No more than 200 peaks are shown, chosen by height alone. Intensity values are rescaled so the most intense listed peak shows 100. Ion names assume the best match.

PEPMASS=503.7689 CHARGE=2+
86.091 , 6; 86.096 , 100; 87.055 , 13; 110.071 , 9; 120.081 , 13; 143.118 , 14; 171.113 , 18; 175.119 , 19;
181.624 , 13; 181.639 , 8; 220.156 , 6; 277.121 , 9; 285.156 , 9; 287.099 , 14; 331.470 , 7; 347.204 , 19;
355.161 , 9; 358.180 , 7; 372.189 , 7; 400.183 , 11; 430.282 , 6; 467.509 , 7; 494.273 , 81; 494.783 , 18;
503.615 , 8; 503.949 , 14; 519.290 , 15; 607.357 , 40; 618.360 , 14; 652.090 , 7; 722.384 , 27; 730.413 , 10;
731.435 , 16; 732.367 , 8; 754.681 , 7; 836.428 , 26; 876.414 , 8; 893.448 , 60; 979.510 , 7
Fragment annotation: 86.096 = immonium L/I | 494.273 = y4 | 893.448 = y8 | 607.357 = y5 | 722.384 = y6 | 836.428 = y7 | 347.204 = y3 | 175.119 = y1 | 171.113 = b2 | 287.099 = internal-GND | 143.118 = a2 | 120.081 = immonium F | 87.055 = immonium N | 400.183 = b4 | 285.156 = b3 | 876.414 = y8-NH3 | 372.189 = a4
Sequences that fit:
- LGNDIFTAR, very strong
Chemical formula: C44H71N13O14; Calculated monoisotopic mass: 1005.5243 Da; Backbone bonds with an ion: 7 of 8; Precursor neutral mass: 1005.523 Da; Residues whose order the peaks leave open: T7-A8

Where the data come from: Species: Arabidopsis thaliana. Protease for the digest: trypsin. Instrument used: Orbitrap Fusion. Fragmentation used: HCD.